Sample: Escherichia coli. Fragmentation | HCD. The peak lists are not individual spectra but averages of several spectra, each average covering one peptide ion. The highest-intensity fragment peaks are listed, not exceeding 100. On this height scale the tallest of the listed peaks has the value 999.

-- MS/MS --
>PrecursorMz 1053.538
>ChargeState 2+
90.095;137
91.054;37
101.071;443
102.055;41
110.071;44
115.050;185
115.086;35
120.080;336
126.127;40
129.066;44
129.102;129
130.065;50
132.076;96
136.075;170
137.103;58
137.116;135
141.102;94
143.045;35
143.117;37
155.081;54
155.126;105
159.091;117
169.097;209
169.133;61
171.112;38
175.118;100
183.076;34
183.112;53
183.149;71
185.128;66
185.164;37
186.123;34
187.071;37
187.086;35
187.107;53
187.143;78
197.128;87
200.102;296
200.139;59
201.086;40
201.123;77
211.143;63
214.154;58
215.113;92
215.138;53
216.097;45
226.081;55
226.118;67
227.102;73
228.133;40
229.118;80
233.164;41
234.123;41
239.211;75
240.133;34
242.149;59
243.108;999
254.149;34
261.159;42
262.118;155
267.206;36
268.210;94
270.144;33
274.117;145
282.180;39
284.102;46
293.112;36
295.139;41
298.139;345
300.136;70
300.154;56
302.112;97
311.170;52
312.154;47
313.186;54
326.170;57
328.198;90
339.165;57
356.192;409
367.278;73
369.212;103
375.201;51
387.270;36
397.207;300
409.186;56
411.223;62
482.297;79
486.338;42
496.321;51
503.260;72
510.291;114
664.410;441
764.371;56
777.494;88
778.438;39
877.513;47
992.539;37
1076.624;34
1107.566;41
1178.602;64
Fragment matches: 101.071 (immonium Q), 102.055 (immonium E), 115.050 (b1), 120.080 (immonium F), 215.113 (a2), 226.081 (b2-NH3), 226.118 (internal GPA), 243.108 (b2), 282.180 (internal LPA), 298.139 (internal PAE), 300.136 (internal PAM), 300.154 (internal AEV), 328.198 (a3), 339.165 (b3-NH3), 356.192 (b3), 375.201 (internal IFN), 397.207 (internal PAEV), 409.186 (internal FNF), 411.223 (internal LPAE), 503.260 (b4), 510.291 (internal PAEVL), 764.371 (b6)
Peptide call: (+43.01)-AQIFNFSSGPAMLPAEVLK(+43.01) (prob. 90%)
PTMs: carbamylation on the N-terminus and carbamylation on K19; Explained intensity: 41%; Backbone bonds with an ion: 5 of 18; Protein match: Phosphoserine aminotransferase (serC, P23721); Location: 2-20; Protein's organism: Escherichia coli; Order not fixed by the main ion series: N5-F6, S7-K19